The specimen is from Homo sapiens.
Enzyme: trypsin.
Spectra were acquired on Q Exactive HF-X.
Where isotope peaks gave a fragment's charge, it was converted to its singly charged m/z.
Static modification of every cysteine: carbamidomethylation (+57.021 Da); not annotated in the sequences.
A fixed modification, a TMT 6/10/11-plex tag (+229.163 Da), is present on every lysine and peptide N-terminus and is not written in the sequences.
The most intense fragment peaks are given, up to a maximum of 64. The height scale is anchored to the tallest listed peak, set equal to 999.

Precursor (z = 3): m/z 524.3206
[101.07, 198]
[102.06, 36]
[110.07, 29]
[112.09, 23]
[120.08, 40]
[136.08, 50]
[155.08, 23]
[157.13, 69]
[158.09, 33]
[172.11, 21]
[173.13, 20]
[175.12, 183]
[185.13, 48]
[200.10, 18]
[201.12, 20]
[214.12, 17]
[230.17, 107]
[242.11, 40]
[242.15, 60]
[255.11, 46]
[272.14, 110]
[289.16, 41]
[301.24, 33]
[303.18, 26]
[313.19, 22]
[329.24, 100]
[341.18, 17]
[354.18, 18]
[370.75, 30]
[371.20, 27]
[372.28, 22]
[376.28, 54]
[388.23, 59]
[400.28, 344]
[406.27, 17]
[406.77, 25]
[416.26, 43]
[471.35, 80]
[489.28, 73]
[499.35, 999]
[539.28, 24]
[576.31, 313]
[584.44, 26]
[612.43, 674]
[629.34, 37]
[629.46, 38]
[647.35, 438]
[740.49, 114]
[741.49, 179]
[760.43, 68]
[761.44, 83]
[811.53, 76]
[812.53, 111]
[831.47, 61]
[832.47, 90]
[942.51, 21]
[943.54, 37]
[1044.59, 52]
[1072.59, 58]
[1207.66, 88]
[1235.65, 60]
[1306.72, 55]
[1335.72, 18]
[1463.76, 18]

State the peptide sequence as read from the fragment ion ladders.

With a charge of 3+, the precursor at m/z 524.3206 amounts to 1569.940 Da as a neutral molecule.

y ladder from the C-terminus, baseline water + proton = 19.018:
y1 175.12: +156.10 = R
y2 289.16: +114.04 = N
y3 388.23: +99.07 = V
y4 489.28: +101.05 = T
y5 576.31: +87.03 = S
y6 647.35: +71.04 = A
y7 760.43: +113.08 = L/I
y8 831.47: +71.04 = A
From the end of the y ladder to the whole peptide (MH+): 739.48 = an unresolved gap

b ions read from the N-terminal end; the starting point is a proton (1.007):
b1 329.24: +328.23 = V with the terminal +229.16
b2 400.28: +71.04 = A
b3 499.35: +99.07 = V
b4 612.43: +113.08 = L/I
b5 740.49: +128.06 = Q
b6 811.53: +71.04 = A

The spectrum matches VAVLQALASTVNR, whose calculated mass is 1569.941 Da. Note that the steps do not separate L from I.

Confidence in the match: 0.99
Fragment assignments:
Q immonium: 101.07
R-NH3 immonium: 112.09
int(AL-CO): 157.13
y1-NH3: 158.09
int(QA-CO): 172.11
int(TV-CO): 173.13
y1: 175.12
int(AL): 185.13
int(QA): 200.10
int(TV): 201.12
int(VN): 214.12
tag ion: 230.17
int(LQ): 242.15
y2-NH3: 272.14
y2: 289.16
a1: 301.24
int(LQA): 313.19
b1: 329.24
y3-NH3: 371.20
a2: 372.28
y3: 388.23
b2: 400.28
a3: 471.35
y4: 489.28
b3: 499.35
y5: 576.31
a4: 584.44
b4: 612.43
y6-H2O: 629.34
y6: 647.35
b5: 740.49
y7: 760.43
b6: 811.53
y8: 831.47
y9-NH3: 942.51